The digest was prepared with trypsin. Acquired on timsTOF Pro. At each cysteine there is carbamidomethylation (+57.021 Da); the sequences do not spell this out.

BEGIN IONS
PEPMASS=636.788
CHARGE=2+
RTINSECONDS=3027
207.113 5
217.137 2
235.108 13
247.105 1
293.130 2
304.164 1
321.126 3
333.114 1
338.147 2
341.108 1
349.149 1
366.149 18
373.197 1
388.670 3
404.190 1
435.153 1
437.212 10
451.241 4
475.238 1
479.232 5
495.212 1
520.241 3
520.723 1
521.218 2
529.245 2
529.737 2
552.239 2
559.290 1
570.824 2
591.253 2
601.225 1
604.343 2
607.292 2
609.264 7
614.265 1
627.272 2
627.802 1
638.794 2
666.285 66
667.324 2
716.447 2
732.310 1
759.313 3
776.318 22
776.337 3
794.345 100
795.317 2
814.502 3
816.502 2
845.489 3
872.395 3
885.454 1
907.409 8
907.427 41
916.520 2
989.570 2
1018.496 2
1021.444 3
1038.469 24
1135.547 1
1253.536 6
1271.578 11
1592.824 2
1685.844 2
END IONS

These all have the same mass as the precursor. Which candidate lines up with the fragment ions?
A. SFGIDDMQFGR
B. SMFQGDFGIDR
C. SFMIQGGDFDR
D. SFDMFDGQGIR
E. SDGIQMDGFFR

The answer is C.

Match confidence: very strong
Peaks accounted for: 207.113 [a2], 235.108 [b2], 366.149 [b3], 388.670 [y7-18^2], 435.153 [int(GDFD)], 437.212 [y3], 451.241 [a4], 479.232 [b4], 552.239 [y4], 591.253 [y5-18], 607.292 [b5], 609.264 [y5], 666.285 [y6], 776.337 [y7-18], 794.345 [y7], 907.427 [y8], 1021.444 [y9-17], 1038.469 [y9]